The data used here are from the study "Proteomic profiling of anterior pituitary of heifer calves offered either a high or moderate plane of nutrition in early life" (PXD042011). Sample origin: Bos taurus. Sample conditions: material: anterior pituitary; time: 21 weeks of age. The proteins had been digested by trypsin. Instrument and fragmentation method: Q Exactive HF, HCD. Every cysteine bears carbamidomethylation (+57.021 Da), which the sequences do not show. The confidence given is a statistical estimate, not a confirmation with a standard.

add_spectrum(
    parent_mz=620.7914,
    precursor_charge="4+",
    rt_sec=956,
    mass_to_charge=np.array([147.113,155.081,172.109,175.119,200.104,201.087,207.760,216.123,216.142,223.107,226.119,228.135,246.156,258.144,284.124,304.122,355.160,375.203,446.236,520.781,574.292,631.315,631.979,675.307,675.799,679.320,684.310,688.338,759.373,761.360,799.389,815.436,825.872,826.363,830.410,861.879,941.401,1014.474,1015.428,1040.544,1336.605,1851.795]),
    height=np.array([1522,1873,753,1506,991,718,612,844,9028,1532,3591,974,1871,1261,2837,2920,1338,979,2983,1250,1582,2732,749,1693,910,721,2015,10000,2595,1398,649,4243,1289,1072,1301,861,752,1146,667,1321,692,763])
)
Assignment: SPSRQEEHDTLSPGEAAGGQAEAR - probable, 90%
Modified residues: none
Elemental formula: C99H158N34O41
Theoretical neutral mass: 2479.1324 Da
Share of listed intensity explained: 51%
Protein: Cell growth regulator with EF hand domain protein 1 (CGREF1, Q24JZ6)
Protein positions: 170-193
Stretches of unproven order: S1-S12, P13-E15
Fragment annotation: internal PG = 155.081 | internal QA-CO = 172.109 | y1 = 175.119 | internal QA = 200.104 | internal EA = 201.087 | y2 = 246.156 | internal PGE = 284.124 | internal PGEA = 355.160 | y3 = 375.203 | y4 = 446.236 | y5 = 574.292 | y6 = 631.315 | b12-H2O²⁺ = 675.307 | b12-NH3²⁺ = 675.799 | b12²⁺ = 684.310 | y7 = 688.338 | y8 = 759.373 | b15²⁺ = 825.872 | y9 = 830.410